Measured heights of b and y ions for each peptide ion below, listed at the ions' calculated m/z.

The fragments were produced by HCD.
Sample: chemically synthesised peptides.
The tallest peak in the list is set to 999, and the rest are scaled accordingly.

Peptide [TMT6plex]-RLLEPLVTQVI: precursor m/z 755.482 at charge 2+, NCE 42
(132.102, 120) y1;
(231.170, 90) y2;
(386.271, 160) b1;
(419.771, 939) b5^2;
(476.313, 999) b6^2;
(499.355, 30) b2;
(525.847, 490) b7^2;
(576.371, 190) b8^2;
(612.439, 80) b3;
(640.400, 140) b9^2;
(741.482, 460) b4;
(838.535, 60) b5;
(951.619, 480) b6;
(1050.687, 130) b7;
(1151.735, 100) b8;
(1279.794, 50) b9

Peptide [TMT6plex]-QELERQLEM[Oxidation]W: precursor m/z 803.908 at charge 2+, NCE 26
(352.133, 143) y2;
(358.229, 285) b1;
(487.271, 285) b2;
(563.825, 143) b7^2;
(628.346, 999) b8^2;
(701.864, 856) b9^2;
(729.398, 428) b4;
(878.419, 285) y6;
(1120.546, 285) y8;
(1126.642, 143) b7;
(1249.588, 143) y9;
(1255.684, 285) b8

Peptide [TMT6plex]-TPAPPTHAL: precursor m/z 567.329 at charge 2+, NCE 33
(132.102, 30) y1;
(203.139, 40) y2;
(331.218, 260) b1;
(340.198, 380) y3;
(441.246, 20) y4;
(466.264, 999) b7^2;
(499.308, 699) b3;
(501.782, 829) b8^2;
(538.298, 50) y5;
(596.361, 60) b4;
(635.351, 250) y6;
(794.461, 919) b6;
(803.441, 90) y8;
(931.520, 30) b7

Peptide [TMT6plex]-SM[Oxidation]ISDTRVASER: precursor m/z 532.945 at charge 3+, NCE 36
(175.119, 70) y1;
(317.202, 10) b1;
(359.204, 10) y6^2;
(391.194, 10) y3;
(409.728, 999) y7^2;
(462.231, 30) y4;
(464.238, 10) b2;
(561.299, 40) y5;
(711.858, 10) b11^2;
(779.381, 70) b5

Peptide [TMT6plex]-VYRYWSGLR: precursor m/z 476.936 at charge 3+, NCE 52
(175.119, 999) y1;
(288.203, 60) y2;
(324.705, 170) b3^2;
(329.239, 909) b1;
(345.224, 150) y3;
(406.237, 20) b4^2;
(432.257, 370) y4;
(492.302, 270) b2;
(618.336, 140) y5;
(781.399, 100) y6